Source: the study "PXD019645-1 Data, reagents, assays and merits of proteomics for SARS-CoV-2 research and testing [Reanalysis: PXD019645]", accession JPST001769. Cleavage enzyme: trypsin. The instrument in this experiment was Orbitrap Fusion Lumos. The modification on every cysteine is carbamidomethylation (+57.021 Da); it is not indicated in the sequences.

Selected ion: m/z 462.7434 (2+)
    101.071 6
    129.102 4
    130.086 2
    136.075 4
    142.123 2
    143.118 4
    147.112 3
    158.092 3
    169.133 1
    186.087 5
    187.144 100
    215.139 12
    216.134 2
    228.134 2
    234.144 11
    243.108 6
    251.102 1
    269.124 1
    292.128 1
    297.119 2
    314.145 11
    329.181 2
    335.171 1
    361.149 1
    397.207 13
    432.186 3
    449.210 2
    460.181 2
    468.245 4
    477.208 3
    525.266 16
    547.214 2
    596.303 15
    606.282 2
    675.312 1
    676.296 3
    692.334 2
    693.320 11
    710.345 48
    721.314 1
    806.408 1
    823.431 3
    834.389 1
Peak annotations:
m/z 147.112: y1
m/z 234.144: y2
m/z 397.207: y3
m/z 468.245: y4
m/z 525.266: y5
m/z 596.303: y6
m/z 710.345: y7
m/z 823.431: y8
m/z 215.139: b2
m/z 329.181: b3
m/z 129.102: y1-H2O
m/z 130.086: y1-NH3
m/z 216.134: y2-H2O
m/z 692.334: y7-H2O
m/z 693.320: y7-NH3
m/z 806.408: y8-NH3
m/z 187.144: a2
m/z 158.092: int. NA-CO
m/z 186.087: int. NA
m/z 228.134: int. LN
m/z 243.108: int. NAG
m/z 251.102: int. YS
m/z 292.128: int. GAY
m/z 314.145: int. NAGA
m/z 136.075: immonium Y
Sequences that fit:
1. TLNAGAYSK [confident]
Molecular formula: C40H65N11O14
Precursor error: +1.1 ppm
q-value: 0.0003
Residues the ladder does not order: none